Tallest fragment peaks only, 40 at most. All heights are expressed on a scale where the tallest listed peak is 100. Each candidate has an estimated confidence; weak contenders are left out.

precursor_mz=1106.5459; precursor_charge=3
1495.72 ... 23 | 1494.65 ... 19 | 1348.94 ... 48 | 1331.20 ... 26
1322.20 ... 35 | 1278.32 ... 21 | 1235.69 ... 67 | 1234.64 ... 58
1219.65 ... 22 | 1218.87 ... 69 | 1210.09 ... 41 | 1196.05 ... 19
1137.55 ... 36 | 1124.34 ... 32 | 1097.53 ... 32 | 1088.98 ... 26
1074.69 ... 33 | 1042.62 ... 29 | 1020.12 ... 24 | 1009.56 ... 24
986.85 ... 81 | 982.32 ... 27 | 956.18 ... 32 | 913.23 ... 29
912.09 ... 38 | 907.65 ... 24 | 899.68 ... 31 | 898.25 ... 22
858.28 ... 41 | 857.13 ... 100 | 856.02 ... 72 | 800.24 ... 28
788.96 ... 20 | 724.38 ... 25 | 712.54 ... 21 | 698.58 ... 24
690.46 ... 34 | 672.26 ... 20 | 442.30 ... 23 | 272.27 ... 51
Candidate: WTHSGREIAVGNSEGEIFIYDVGEQTAVPR [90%]
Mods: none | Elemental formula: C146H221N41O48 | Calculated monoisotopic mass: 3316.6113 Da | Precursor error: +1.4 ppm | Matched intensity: 41% | Bond coverage: 10 of 29 | Stretches of unproven order: W1-V10, G11-S13, E14-E16, F18-I19, E24-T26, A27-R30
Assignments: y8 at 857.13, b16 2+ at 856.02, y11 at 1234.64, y2 or y5 2+ at 272.27, y8 isotope at 858.28, b17 2+ at 912.09, b10 at 1137.55, y9 at 956.18, b20 2+ at 1124.34, b19 2+ at 1042.62, y7 at 800.24, b13 2+ at 698.58, y4 at 442.30, y13 at 1494.65

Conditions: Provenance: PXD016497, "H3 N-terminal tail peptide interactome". The analysed material came from Xenopus laevis. Sample conditions: material: egg extract; extract: biotinylated H3.3 N-terminal tail peptide pull-down, streptavidin beads. Cleavage enzyme: trypsin. Note that the data were acquired on Orbitrap Fusion with HCD fragmentation. The fragment scans are low resolution (about ±0.5 m/z).